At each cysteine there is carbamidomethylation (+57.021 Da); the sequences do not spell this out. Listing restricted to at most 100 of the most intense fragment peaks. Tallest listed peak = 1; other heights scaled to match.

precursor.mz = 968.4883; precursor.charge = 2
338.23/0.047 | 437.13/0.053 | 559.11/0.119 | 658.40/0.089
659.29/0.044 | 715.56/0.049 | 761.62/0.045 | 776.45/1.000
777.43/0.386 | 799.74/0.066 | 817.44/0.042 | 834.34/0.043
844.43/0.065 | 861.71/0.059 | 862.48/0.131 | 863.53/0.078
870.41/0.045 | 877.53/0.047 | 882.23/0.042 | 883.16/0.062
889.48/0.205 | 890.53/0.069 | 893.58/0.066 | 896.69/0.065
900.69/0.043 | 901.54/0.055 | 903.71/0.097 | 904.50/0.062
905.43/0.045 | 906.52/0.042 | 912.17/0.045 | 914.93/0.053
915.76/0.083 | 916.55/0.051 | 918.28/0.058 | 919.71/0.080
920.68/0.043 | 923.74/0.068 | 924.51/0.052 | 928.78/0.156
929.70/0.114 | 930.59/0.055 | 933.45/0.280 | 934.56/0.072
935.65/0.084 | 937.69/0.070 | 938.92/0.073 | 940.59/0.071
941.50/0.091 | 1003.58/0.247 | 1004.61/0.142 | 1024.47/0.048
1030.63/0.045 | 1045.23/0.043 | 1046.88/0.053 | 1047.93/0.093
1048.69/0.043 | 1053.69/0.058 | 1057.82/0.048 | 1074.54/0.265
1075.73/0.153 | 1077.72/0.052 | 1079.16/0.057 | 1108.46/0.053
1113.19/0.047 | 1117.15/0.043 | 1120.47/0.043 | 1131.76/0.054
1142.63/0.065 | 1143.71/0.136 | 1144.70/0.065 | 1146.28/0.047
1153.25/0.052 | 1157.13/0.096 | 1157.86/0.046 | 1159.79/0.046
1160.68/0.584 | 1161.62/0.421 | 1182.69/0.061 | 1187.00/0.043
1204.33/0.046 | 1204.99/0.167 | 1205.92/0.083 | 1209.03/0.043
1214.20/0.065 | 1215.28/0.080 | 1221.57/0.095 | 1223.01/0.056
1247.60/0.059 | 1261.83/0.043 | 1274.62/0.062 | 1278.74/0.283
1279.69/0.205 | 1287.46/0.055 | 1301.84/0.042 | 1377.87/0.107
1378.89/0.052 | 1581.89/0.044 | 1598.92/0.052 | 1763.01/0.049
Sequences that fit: not identified
Observed mass: 1934.962 Da

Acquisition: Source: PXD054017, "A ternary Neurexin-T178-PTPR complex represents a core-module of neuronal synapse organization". Organisms in this study: Mus musculus and Rattus norvegicus. Protease for the digest: trypsin. Peptides were fragmented with CID. Expect fragment mass errors of up to 0.5 m/z.